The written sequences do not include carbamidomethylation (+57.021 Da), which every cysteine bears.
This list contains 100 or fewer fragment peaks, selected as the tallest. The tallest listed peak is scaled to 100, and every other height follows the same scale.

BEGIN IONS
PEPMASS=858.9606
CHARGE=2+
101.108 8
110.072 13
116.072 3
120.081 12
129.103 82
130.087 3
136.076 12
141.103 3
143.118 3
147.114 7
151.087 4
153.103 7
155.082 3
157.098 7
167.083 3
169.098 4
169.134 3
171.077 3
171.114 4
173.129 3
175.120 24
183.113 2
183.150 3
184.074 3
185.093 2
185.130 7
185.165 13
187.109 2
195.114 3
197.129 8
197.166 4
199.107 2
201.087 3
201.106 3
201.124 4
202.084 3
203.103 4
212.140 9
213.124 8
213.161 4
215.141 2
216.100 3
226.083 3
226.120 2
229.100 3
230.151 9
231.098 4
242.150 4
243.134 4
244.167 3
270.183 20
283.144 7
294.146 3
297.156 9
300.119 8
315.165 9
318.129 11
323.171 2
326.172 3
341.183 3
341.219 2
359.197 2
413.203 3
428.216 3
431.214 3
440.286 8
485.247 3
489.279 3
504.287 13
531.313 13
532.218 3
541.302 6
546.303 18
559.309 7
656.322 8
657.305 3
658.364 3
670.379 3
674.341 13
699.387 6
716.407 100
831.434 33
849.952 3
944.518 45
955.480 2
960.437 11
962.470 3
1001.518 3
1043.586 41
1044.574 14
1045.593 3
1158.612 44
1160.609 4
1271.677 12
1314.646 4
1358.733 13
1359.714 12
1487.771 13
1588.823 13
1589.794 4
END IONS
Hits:
1. KTESIDVLDGLGSNIR (99%)
PTMs: none | Theoretical neutral mass: 1715.9054 Da | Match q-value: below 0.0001 | Source protein: NADH-ubiquinone oxidoreductase 78 kDa subunit, mitochondrial (nuo78, P24918) | Location: 253-268 | Protein's organism: Neurospora crassa | Neutral mass: 1715.907 Da
Matched peaks: 175.120: y1; 489.279: y4; 546.303: y5; 716.407: y7; 831.434: y8; 944.518: y9; 1043.586: y10; 1158.612: y11; 1358.733: y13; 1487.771: y14; 1588.823: y15; 230.151: b2; 359.197: b3; 559.309: b5; 674.341: b6; 1001.518: b9; 699.387: y7-17; 212.140: b2-18; 213.124: b2-17; 341.183: b3-18; 428.216: b4-18; 541.302: b5-18; 656.322: b6-18; 657.305: b6-17; 101.108: a1; 531.313: a5; 849.952: parent-18(2+); 143.118: GL-28 internal; 171.114: GL internal; 173.129: SI-28 internal; 183.113: SI-18 internal; 184.074: SN-18 internal; 185.165: VL-28 internal; 201.124: SI internal; 202.084: SN internal; 203.103: TE-28 internal; 213.161: VL internal; 231.098: TE internal; 297.156: SNI-18 internal; 300.119: TES-18 internal; 315.165: SNI internal; 318.129: TES internal; 431.214: TESI internal

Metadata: Sample source (organism): Neurospora crassa. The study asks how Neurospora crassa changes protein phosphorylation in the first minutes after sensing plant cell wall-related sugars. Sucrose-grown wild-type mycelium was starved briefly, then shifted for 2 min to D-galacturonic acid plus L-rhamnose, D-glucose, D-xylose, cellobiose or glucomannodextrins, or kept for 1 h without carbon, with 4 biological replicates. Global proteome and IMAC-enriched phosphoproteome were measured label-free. The sample: strain: FGSC 2489; genotype: wild type; medium: Vogel's salts, pre-grown on 2% sucrose; treatment: cellobiose; dose: 0.5%; time: 2 minute. Cleavage enzyme: trypsin. Acquisition instrument: Q Exactive.